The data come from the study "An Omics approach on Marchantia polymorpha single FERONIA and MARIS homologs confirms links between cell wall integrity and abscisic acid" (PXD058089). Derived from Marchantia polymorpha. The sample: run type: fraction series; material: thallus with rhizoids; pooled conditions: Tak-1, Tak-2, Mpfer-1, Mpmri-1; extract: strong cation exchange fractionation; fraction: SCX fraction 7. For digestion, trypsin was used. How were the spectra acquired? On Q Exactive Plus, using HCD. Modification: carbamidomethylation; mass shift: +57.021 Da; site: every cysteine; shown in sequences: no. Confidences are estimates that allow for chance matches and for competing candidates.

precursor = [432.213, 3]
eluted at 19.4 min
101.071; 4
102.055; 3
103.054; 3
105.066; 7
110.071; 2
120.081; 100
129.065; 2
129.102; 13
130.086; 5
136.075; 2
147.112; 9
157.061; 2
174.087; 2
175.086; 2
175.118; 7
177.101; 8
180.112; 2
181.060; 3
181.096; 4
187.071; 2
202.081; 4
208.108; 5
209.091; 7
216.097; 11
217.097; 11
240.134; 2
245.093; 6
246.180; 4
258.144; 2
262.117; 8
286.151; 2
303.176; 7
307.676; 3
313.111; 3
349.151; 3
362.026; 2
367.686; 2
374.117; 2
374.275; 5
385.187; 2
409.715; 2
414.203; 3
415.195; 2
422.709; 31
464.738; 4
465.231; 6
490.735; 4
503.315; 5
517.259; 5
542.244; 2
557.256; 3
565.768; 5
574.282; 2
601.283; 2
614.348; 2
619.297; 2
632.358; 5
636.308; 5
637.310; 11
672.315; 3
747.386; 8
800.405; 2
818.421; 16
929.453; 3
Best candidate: FNSQADEEKVK
Estimated confidence: 0.99
PTMs: none
Molecular formula: C55H87N15O21
Theoretical neutral mass: 1293.6201 Da
Matched intensity: 62%
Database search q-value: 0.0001
Source protein: UDP-glucose 4,6-dehydratase (AXG93_4666s1170, A0A176W4M3)
Position in protein: 353-363
Observed mass: 1293.617 Da
Residues whose order the peaks leave open: none
Interpreted peaks: 120.08 [imm. F], 818.42 [y7], 129.10 [y1-H2O], 216.10 [SQ internal], 147.11 [y1], 747.39 [y6], 262.12 [b2], 245.09 [b2-NH3], 465.23 [y8-NH3++], 517.26 [y9++], 632.36 [y5], 130.09 [y1-NH3], 503.32 [y4], 374.28 [y3], 246.18 [y2], 202.08 [NS internal], 464.74 [y8-H2O++], 101.07 [imm. Q], 102.06 [imm. E], 307.68 [y5-H2O++], 349.15 [b3], 929.45 [y8-NH3], 409.72 [y7++], 614.35 [y5-H2O], 574.28 [y10++], 240.13 [EK-H2O internal], 174.09 [NS-CO internal], 187.07 [AD internal], 374.12 [DEE internal], 258.14 [EK internal], 800.41 [y7-H2O]